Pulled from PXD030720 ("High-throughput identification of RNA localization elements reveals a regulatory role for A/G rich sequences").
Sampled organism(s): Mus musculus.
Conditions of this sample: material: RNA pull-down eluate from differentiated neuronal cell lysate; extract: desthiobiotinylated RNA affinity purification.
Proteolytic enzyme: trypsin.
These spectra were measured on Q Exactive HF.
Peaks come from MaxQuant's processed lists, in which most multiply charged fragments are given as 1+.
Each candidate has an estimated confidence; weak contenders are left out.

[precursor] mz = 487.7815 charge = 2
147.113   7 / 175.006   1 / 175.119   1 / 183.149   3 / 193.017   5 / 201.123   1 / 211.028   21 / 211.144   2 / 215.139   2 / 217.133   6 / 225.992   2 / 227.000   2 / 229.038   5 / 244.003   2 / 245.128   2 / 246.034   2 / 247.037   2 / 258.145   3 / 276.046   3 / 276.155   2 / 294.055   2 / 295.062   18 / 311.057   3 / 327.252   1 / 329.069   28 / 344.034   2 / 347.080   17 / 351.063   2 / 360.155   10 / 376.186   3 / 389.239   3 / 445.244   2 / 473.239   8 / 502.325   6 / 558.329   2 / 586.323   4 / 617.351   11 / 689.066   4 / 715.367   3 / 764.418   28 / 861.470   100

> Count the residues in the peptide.
The peptide is 8 residues long.

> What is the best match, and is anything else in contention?
IPFDLLEK
Confidence: 0.99

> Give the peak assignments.
y7 (861.470), y6 (764.418), y5 (617.351), internal PFD (360.155), b4 (473.239), y1 (147.113), internal PF-CO (217.133), y4 (502.325), b5 (586.323), y3 (389.239), internal PFDLLE (715.367), a2 (183.149), y2-H2O (258.145), internal FDL (376.186), b2 (211.144), internal PF (245.128), y2 (276.155), a5 (558.329), a4 (445.244)

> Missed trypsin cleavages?
Zero.

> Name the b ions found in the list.
b2, b4 and b5.

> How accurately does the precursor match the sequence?
The computed m/z is 487.7815; the error is therefore 0.0 ppm.